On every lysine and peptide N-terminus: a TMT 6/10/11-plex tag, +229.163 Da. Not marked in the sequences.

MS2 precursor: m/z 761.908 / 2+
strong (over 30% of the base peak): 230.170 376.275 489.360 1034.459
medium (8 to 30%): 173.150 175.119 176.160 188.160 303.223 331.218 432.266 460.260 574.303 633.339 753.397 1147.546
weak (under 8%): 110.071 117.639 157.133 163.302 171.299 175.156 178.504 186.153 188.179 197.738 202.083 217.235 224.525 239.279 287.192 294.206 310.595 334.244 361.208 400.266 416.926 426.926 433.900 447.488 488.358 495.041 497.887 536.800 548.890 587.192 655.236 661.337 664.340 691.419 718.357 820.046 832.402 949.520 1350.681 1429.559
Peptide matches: {"TENSGNSDIK": 0.99}
Modified residues: only the fixed ones
Calculated monoisotopic mass: 1521.8040 Da
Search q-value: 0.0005
Observed mass: 1521.801 Da
Ions assigned: whole tag 230.170 | y2 489.360 | y1 376.275 | b8 1034.459 | b1 331.218 | b2 460.260 | b3 574.303 | a1 303.223 | a4 633.339 | b9 1147.546 | precursor-NH3++ 753.397 | a2 432.266 | b4 661.337 | y4 691.419 | b5 718.357 | b6 832.402 | y7 949.520 | int NS 202.083

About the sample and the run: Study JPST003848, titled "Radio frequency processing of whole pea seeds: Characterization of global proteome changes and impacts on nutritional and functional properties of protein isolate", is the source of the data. Species of origin: Lathyrus oleraceus subsp. oleraceus. The sample: material: seed protein isolate. Proteins were digested with trypsin. Run on Q Exactive, fragmented with HCD.